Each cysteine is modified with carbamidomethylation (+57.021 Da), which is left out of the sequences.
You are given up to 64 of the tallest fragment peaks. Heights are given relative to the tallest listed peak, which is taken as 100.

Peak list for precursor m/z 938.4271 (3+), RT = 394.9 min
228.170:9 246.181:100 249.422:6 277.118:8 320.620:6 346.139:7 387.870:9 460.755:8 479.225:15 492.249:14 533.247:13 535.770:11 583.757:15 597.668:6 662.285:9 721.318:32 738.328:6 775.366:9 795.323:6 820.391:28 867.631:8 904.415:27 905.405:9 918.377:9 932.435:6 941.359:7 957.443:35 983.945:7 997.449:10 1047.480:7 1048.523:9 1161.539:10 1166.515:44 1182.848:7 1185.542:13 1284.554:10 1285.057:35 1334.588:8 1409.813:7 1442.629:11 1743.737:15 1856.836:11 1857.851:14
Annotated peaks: 246.181 -> y2 | 492.249 -> y4 | 721.318 -> y6 | 820.391 -> y7 | 957.443 -> y8 | 479.225 -> y8^2 | 535.770 -> y9^2 | 1185.542 -> y10 | 533.247 -> b5 | 662.285 -> b6 | 775.366 -> b7 | 904.415 -> b8 | 1166.515 -> b10 | 583.757 -> b10^2 | 1442.629 -> b12 | 1743.737 -> b15 | 1856.836 -> b16 | 997.449 -> b17^2 | 1284.554 -> b22^2 | 228.170 -> y2-H2O | 932.435 -> prec-H2O^3 | 277.118 -> internal EF | 1857.851 -> b16 isotope
Leading candidate: FRGGDELEFDFESVDLHVNDMDVK (almost certain, 99%)
Modifications: none
Elemental formula: C123H181N31O43S
Precursor mass error: -2.0 ppm
Share of listed intensity explained: 72%
Cleavages seen: 13 of 23
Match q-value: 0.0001
Residues the ladder does not order: F1-D5, F9-D10, F11-E12, S13-V14, N19-D20, M21-D22, V23-K24

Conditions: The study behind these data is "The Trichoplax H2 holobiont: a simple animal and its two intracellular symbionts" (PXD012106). Species: Trichoplax sp. H2. Sample details: material: whole animals. Digestion of the proteins employed trypsin. Instrument: Q Exactive; fragmentation: HCD.